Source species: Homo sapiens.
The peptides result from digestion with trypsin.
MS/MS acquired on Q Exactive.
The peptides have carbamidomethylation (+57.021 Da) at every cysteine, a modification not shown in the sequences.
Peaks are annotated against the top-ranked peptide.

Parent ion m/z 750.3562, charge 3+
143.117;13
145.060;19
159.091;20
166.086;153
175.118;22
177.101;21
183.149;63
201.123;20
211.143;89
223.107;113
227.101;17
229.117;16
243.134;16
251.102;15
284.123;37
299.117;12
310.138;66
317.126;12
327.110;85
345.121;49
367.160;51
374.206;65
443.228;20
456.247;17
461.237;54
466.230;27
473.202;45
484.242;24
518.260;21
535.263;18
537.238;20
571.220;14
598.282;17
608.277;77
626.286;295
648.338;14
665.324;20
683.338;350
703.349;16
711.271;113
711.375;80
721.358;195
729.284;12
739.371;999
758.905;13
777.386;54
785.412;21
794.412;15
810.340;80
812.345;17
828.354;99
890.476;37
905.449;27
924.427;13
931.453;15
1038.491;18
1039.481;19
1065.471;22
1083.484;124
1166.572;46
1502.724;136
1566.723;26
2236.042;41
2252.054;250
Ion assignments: y1 = 166.086, y2 = 223.107, y3 = 310.138, y4 = 473.202, y6 = 683.338, y11 = 1166.572, b6 = 626.286, b7 = 739.371, b10 = 1083.484, b15 = 1566.723, y6-H2O = 665.324, b5-H2O = 537.238, b6-H2O = 608.277, b7-H2O = 721.358, b9-H2O = 905.449, b10-H2O = 1065.471, a7 = 711.375, internal SG = 145.060, internal IP-CO = 183.149, internal TV = 201.123, internal IP = 211.143, internal PE = 227.101, internal YS = 251.102, internal PEG = 284.123, internal PSC-H2O = 327.110, internal PSC = 345.121, internal PLY = 374.206, internal PLYS = 461.237, internal PEGTV = 484.242, internal PLYSG = 518.260, internal PSCPE = 571.220
Peptide: HSQTTAIPSCPEGTVPLYSGF
Confidence in the match: 90%
Mods: only the fixed ones
Molecular formula: C99H149N25O33S
Theoretical neutral mass: 2248.0470 Da
Share of listed intensity explained: 72%
Bond coverage: 8 of 20
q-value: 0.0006
Organism: Homo sapiens
Neutral mass: 2248.047 Da
Cleavage: one end was not made by the enzyme
Residues whose order the peaks leave open: H1-A6, P8-C10, P11-V15, P16-L17